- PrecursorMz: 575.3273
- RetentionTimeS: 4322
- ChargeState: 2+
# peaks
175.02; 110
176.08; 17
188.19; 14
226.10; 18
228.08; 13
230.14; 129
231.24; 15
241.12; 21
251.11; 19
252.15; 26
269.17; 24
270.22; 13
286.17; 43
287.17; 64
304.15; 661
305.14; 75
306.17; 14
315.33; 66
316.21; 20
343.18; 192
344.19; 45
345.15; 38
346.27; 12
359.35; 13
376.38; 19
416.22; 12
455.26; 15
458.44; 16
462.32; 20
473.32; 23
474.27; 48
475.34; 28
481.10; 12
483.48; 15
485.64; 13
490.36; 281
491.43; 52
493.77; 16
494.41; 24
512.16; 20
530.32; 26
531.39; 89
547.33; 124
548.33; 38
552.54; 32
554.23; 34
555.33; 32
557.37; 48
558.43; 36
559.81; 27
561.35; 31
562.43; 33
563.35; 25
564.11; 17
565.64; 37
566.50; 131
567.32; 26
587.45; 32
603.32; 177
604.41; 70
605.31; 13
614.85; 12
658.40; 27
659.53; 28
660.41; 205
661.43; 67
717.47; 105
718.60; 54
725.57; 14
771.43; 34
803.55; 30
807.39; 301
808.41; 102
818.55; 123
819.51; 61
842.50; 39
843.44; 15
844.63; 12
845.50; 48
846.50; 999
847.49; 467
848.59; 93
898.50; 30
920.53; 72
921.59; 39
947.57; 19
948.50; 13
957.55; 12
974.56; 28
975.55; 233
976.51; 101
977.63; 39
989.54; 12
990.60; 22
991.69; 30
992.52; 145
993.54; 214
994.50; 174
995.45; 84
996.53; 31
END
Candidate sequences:
* [TMT6plex]-LFLGGEER [confident]
Chemical formula: C49[13C]4H85N12[15N]O15
Precursor mass error: +0.7 ppm
Explained intensity: 62%
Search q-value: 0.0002
Species: Synechococcus elongatus
Precursor neutral mass: 1148.640 Da
Order taken from the database: none
Identified fragments: y1 175.02, y2 304.15, y5 547.33, y7 807.39, b1 343.18, b2 490.36, b3 603.32, b5 717.47, b6 846.50, b7 975.55, y2-H2O 286.17, y2-NH3 287.17, y5-NH3 530.32, a1 315.33, a2 462.32, b4 or y6 660.41, precursor-H2O^2 566.50, b2 isotope 491.43, y5 isotope 548.33, b3 isotope 604.41, b5 isotope 718.60, y7 isotope 808.41, b6 isotope 847.49, b7 isotope 976.51

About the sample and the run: In terms of species, the sample is from Synechococcus elongatus PCC 7942 = FACHB-805. Sample conditions: strain: PCC 7942; time: dawn; extract: soluble supernatant fraction. Protease used: trypsin. Fragment spectra were generated by CID and measured on Orbitrap Fusion Lumos. Fragment tolerance: 0.5 m/z.